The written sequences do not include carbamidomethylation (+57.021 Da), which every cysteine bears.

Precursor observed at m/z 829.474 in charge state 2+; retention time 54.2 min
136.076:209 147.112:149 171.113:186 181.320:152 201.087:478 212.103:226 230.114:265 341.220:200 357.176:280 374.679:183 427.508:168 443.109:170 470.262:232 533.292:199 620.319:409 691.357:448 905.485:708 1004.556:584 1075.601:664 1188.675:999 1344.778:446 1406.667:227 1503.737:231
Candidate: EAIGVLAVTIASADSLK, high
Chemical formula: C73H128N18O25
Intensity explained: 77%
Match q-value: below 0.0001
Source protein: Tricalbin-3 (TCB3, Q03640)
Matched peaks:
* 1188.675 = y(12)
* 905.485 = y(9)
* 1075.601 = y(11)
* 1004.556 = y(10)
* 201.087 = b(2)
* 691.357 = y(7)
* 1344.778 = y(14)
* 620.319 = y(6)
* 230.114 = ASA internal
* 470.262 = b(5)
* 212.103 = ASA-H2O internal
* 533.292 = y(5)
* 171.113 = IG internal
* 147.112 = y(1)

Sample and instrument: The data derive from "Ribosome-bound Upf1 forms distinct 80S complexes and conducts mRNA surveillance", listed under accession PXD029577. The sample derives from Saccharomyces cerevisiae. Conditions of this sample: method: Orbitrap Fusion Lumos, C-terminal FLAG tag dataset. Proteolysis: trypsin.